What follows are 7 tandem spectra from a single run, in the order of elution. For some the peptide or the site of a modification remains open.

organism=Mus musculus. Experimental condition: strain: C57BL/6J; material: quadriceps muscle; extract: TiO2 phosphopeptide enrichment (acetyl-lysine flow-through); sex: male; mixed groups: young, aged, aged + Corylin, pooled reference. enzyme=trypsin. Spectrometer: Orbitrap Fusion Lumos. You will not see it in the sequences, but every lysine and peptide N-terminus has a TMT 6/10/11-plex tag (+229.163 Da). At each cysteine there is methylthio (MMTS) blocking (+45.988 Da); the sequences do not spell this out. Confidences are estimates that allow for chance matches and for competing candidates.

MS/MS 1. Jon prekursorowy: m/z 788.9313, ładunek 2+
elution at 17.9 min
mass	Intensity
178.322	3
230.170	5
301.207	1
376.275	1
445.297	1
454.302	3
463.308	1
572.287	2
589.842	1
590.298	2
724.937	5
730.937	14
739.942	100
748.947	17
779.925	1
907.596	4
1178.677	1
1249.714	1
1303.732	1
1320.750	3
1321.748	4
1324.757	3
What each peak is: 376.275 = y1, 463.308 = y2, 907.596 = y4, 454.302 = y4²⁺, 301.207 = b1, 445.297 = y2-H2O, 1178.677 = y7-H3PO4, 589.842 = y7-H3PO4²⁺, 572.287 = b4-H3PO4, 739.942 = prec-H3PO4²⁺, 779.925 = prec-H2O²⁺, 230.170 = intact tag
Putative peptide: ASS[Phospho]DKSSK (tentative); alternatively AS[Phospho]SDKSSK (tentative); alternatively ASSDKS[Phospho]SK (speculative)
The doubt is over which residue is modified.

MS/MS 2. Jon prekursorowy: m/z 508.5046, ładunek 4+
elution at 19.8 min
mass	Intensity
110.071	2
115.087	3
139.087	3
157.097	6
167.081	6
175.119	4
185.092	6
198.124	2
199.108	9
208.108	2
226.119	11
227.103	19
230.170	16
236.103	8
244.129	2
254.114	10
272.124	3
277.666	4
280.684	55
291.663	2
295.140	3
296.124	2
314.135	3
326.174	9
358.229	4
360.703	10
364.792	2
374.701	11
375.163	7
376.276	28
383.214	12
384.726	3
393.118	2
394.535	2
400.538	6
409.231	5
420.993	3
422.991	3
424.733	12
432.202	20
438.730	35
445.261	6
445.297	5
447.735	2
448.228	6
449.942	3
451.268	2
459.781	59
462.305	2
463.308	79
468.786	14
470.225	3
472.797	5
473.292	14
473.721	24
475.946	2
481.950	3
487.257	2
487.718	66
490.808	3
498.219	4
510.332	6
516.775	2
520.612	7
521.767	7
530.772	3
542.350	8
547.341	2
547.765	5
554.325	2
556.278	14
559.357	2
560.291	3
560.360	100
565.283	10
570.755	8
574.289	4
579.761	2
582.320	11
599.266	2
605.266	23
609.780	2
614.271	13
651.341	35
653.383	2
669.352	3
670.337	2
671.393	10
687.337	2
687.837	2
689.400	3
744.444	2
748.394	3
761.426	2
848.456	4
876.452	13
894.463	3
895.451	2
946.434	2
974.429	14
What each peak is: 376.276 = y1, 463.308 = y2, 560.360 = y3, 280.684 = y3²⁺, 689.400 = y4, 358.229 = b1, 445.261 = b2, 582.320 = b3, 291.663 = b3²⁺, 375.163 = b4²⁺, 974.429 = b6, 487.718 = b6²⁺, 579.761 = b8²⁺, 445.297 = y2-H2O, 542.350 = y3-H2O, 671.393 = y4-H2O, 384.726 = y5-H2O²⁺, 651.341 = b4-H3PO4, 326.174 = b4-H3PO4²⁺, 748.394 = b5-H3PO4, 374.701 = b5-H3PO4²⁺, 876.452 = b6-H3PO4, 438.730 = b6-H3PO4²⁺, 487.257 = b7-H3PO4²⁺, 530.772 = b8-H3PO4²⁺, 570.755 = b8-H2O²⁺, 574.289 = b9-H3PO4²⁺, 614.271 = b9-H2O²⁺, 687.337 = b11-H3PO4²⁺, 554.325 = a3, 946.434 = a6, 157.097 = PS-CO internal, 167.081 = PS-H2O internal, 185.092 = PS internal, 198.124 = PQ-CO internal, 199.108 = PE-CO internal, 226.119 = PQ internal, 227.103 = PE internal, 254.114 = PSS-H2O internal, 272.124 = PSS internal, 296.124 = SPE-H2O internal, 314.135 = SPE internal, 393.118 = S[Phospho]PQ internal, 498.219 = PSSPE internal, 110.071 = imm H, 230.170 = intact tag, 687.837 = b11-H3PO4²⁺ iso1
Putative peptide: QSHS[Phospho]PQPSSPEPSK (firm)

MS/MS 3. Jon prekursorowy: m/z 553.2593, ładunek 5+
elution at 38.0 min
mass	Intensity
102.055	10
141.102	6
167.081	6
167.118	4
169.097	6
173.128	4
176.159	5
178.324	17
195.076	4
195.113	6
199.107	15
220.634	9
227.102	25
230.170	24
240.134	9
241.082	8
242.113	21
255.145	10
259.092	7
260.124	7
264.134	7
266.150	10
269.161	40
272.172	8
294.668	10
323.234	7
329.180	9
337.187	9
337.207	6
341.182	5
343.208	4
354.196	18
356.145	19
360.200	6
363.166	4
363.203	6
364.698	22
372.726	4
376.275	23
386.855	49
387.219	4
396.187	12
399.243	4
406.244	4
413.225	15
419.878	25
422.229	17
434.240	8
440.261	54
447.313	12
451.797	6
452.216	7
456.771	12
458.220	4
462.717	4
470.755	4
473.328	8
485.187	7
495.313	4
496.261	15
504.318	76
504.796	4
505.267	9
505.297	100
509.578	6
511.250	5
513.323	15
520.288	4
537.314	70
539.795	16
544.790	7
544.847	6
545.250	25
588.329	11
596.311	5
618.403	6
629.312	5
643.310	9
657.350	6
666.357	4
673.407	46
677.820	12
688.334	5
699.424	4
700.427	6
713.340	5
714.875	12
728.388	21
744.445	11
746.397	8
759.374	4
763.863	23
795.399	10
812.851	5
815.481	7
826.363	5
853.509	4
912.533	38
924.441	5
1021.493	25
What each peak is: 272.172 = y2, 343.208 = y3, 440.261 = y4, 220.634 = y4²⁺, 537.314 = y5, 269.161 = y5²⁺, 666.357 = y6, 795.399 = y7, 924.441 = y8, 1021.493 = y9, 511.250 = y9²⁺, 588.329 = b3, 294.668 = b3²⁺, 826.363 = b5, 255.145 = y2-NH3, 520.288 = y5-NH3, 657.350 = b4-H3PO4, 329.180 = b4-H3PO4²⁺, 728.388 = b5-H3PO4, 364.698 = b5-H3PO4²⁺, 413.225 = b6-H3PO4²⁺, 545.250 = b8-H3PO4²⁺, 643.310 = b10-H3PO4²⁺, 812.851 = b13-H2O²⁺, 242.113 = SAT-H2O internal, 260.124 = SAT internal, 266.150 = APP internal, 356.145 = PEE internal, 363.203 = PPAP internal, 485.187 = PEEE internal, 102.055 = imm E, 230.170 = intact tag
Putative peptide: RSDS[Phospho]APPS[Phospho]PVSATVPEEEPPAPR (good)

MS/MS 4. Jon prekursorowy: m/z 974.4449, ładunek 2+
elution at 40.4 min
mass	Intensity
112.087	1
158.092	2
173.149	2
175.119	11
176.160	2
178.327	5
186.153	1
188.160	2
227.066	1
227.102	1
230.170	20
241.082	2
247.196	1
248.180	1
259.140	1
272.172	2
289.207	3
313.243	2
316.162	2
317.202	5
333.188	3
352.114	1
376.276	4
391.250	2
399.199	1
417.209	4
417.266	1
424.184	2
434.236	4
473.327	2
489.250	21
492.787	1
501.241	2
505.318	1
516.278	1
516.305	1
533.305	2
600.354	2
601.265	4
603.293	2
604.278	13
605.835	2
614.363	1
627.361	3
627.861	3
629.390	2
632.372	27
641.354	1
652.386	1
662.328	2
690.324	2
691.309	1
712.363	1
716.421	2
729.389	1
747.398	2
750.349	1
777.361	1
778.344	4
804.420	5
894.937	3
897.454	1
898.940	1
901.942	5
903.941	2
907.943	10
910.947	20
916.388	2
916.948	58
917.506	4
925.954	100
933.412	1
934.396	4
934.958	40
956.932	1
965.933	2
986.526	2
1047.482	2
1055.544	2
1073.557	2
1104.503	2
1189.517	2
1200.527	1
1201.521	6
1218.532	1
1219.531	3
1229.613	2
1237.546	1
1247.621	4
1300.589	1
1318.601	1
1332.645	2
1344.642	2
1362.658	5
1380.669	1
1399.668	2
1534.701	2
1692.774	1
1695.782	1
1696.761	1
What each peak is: 175.119 = y1, 333.188 = y3, 434.236 = y4, 533.305 = y5, 632.372 = y6, 747.398 = y7, 804.420 = y8, 917.506 = y9, 317.202 = b1, 489.250 = b3, 603.293 = b4, 690.324 = b5, 777.361 = b6, 158.092 = y1-NH3, 259.140 = y2-NH3, 316.162 = y3-NH3, 417.209 = y4-NH3, 516.278 = y5-NH3, 614.363 = y6-H2O, 729.389 = y7-H2O, 986.526 = y10-H3PO4, 1073.557 = y11-H3PO4, 1247.621 = y13-H3PO4, 933.412 = b8-H3PO4, 1218.532 = b11-H3PO4, 289.207 = a1, 662.328 = a5, 965.933 = prec-NH3²⁺, 112.087 = imm R-NH3, 230.170 = intact tag
Putative peptide: SGDNSSSS[Phospho]LGDVVTGTR (fair); alternatively SGDNSSS[Phospho]SLGDVVTGTR (speculative)
The doubt is over which residue is modified.

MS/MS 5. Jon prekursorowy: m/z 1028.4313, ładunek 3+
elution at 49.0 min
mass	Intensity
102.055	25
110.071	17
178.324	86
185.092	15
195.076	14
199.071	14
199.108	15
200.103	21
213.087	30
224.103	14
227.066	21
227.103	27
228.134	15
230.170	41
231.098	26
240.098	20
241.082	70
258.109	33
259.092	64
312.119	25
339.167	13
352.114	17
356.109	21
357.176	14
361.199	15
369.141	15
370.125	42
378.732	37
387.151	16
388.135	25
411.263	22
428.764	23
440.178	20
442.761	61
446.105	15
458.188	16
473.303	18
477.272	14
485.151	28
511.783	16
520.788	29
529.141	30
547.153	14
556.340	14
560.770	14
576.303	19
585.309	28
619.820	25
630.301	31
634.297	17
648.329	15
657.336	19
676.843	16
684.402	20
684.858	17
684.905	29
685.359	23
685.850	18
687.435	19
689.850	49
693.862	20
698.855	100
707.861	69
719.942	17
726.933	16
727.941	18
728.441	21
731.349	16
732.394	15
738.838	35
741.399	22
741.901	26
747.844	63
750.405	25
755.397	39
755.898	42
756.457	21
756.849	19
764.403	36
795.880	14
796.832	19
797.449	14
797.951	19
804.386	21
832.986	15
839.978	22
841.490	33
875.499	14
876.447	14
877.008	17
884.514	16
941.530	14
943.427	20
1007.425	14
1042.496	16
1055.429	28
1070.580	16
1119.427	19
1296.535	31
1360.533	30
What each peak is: 1119.427 = y10, 1360.533 = y13, 473.303 = b2, 687.435 = b4, 1055.429 = y10-CH4SO, 1296.535 = y13-CH4SO, 556.340 = b3-H2O, 756.457 = b5-H3PO4, 378.732 = b5-H3PO4²⁺, 884.514 = b6-H3PO4, 442.761 = b6-H3PO4²⁺, 634.297 = b9-H3PO4²⁺, 756.849 = b12-H3PO4²⁺, 796.832 = b12-H2O²⁺, 102.055 = imm E, 110.071 = imm H, 230.170 = intact tag
Putative peptide: SRTLS[Phospho]QSS[Phospho]ESGTLPSGPPGHTM[Oxidation]EVSC (tentative); alternatively SRTLS[Phospho]QS[Phospho]SESGTLPSGPPGHTM[Oxidation]EVSC (speculative); alternatively SRTLS[Phospho]QSSESGT[Phospho]LPSGPPGHTM[Oxidation]EVSC (speculative); alternatively SRTLS[Phospho]QSSES[Phospho]GTLPSGPPGHTM[Oxidation]EVSC (speculative)
The doubt is over which residue is modified.

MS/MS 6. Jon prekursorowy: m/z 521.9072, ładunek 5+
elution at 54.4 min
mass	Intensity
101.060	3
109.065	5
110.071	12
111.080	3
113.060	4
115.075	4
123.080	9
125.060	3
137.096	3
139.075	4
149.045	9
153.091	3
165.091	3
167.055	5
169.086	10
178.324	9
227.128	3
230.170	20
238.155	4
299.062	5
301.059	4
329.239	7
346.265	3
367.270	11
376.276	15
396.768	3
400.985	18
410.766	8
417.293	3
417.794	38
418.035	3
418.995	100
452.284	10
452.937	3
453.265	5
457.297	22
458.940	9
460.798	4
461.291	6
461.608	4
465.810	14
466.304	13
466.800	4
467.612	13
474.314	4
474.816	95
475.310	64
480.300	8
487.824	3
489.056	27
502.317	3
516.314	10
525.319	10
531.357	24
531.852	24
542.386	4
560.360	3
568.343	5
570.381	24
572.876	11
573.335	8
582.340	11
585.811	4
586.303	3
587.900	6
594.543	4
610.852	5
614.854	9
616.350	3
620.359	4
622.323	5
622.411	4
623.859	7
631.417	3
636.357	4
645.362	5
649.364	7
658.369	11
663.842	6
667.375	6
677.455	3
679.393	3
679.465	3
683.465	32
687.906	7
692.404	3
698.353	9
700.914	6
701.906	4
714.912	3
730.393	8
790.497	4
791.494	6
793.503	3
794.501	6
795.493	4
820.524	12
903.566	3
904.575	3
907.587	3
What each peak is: 376.276 = y1, 367.270 = y2²⁺, 417.794 = y3²⁺, 474.816 = y4²⁺, 531.357 = y5²⁺, 587.900 = y6²⁺, 631.417 = y7²⁺, 329.239 = b1, 457.297 = b2, 570.381 = b3, 683.465 = b4, 820.524 = b5, 410.766 = b5²⁺, 622.323 = b8²⁺, 465.810 = y4-H2O²⁺, 466.304 = y4-NH3²⁺, 622.411 = y7-H2O²⁺, 903.566 = b6-H3PO4, 452.284 = b6-H3PO4²⁺, 516.314 = b7-H3PO4²⁺, 573.335 = b8-H3PO4²⁺, 623.859 = b9-H3PO4²⁺, 663.842 = b9-H2O²⁺, 667.375 = b10-H3PO4²⁺, 542.386 = a3, 110.071 = imm H, 230.170 = intact tag, 904.575 = b6-H3PO4 iso1
Putative peptide: VQLLHT[Phospho]QNTSLINTKK (good); alternatively VQLLHTQNT[Phospho]SLINTKK (speculative)
The doubt is over which residue is modified.

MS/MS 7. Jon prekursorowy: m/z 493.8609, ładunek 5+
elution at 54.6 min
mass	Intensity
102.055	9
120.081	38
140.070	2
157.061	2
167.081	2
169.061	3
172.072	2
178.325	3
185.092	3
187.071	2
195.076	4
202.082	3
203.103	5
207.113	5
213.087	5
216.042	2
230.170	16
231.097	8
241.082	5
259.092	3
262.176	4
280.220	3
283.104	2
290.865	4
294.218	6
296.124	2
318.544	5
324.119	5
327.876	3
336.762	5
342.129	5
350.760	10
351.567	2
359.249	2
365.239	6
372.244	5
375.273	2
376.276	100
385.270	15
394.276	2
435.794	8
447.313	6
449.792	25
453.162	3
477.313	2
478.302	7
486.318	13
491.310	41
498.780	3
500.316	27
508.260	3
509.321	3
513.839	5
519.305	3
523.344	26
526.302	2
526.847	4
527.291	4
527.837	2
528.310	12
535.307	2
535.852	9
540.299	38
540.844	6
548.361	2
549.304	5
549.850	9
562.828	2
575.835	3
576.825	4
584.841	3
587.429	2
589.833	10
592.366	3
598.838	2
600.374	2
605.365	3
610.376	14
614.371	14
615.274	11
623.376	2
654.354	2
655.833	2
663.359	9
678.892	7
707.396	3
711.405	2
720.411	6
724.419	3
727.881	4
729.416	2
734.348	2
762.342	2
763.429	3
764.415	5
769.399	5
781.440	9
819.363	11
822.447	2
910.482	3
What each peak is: 376.276 = y1, 523.344 = y2, 262.176 = y2²⁺, 610.376 = y3, 724.419 = y4, 781.440 = y5, 910.482 = y6, 587.429 = b1, 294.218 = b1²⁺, 350.760 = b2²⁺, 498.780 = b4²⁺, 549.304 = b5²⁺, 598.838 = b6²⁺, 663.359 = b7²⁺, 727.881 = b8²⁺, 359.249 = y1-NH3, 592.366 = y3-H2O, 707.396 = y4-NH3, 763.429 = y5-H2O, 764.415 = y5-NH3, 385.270 = b3-H3PO4²⁺, 449.792 = b4-H3PO4²⁺, 500.316 = b5-H3PO4²⁺, 540.299 = b5-H2O²⁺, 549.850 = b6-H3PO4²⁺, 589.833 = b6-H2O²⁺, 614.371 = b7-H3PO4²⁺, 654.354 = b7-H2O²⁺, 678.892 = b8-H3PO4²⁺, 729.416 = b9-H3PO4²⁺, 769.399 = b9-H2O²⁺, 822.447 = b11-H3PO4²⁺, 169.061 = EG-H2O internal, 172.072 = GN internal, 187.071 = EG internal, 202.082 = NS internal, 203.103 = ET-CO internal, 213.087 = ET-H2O internal, 231.097 = ET internal, 241.082 = EE-H2O internal, 259.092 = EE internal, 102.055 = imm E, 120.081 = imm F, 230.170 = intact tag
Putative peptide: KLS[Phospho]ETVEETEGNSFK (firm)